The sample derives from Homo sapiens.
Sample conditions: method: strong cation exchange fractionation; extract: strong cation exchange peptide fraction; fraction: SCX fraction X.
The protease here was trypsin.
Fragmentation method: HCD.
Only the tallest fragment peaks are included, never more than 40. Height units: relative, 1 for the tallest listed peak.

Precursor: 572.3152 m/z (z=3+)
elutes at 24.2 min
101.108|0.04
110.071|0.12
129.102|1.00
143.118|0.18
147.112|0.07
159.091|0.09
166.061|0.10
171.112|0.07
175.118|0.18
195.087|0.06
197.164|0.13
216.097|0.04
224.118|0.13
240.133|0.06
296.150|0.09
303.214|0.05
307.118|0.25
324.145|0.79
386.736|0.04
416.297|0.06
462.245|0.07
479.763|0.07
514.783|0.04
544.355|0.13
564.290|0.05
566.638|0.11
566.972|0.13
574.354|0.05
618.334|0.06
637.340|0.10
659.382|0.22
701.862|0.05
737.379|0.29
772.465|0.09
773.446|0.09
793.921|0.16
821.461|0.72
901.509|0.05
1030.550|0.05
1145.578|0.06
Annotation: 175.118 y1 +R, 303.214 y2 +K, 416.297 y3 +L, 544.355 y4 +Q, 659.382 y5 +D, 772.465 y6 +L, 386.736 y6²⁺, 901.509 y7 +E, 1030.550 y8 +E, 1145.578 y9 +D, 637.340 y10²⁺ +K, 701.862 y11²⁺ +E, 737.379 y12²⁺ +A, 793.921 y13²⁺ +I, 564.290 y9-H2O²⁺, 101.108 a1, 566.638 p-NH3³⁺, 566.972 p-NH3³⁺+i
Leading candidate: KIAEKDEELDQLKR
How sure: tentative, 50%
Alternatives: KIAEKDEEIDQLKR (tentative, 50%)
Measured neutral mass: 1713.924 Da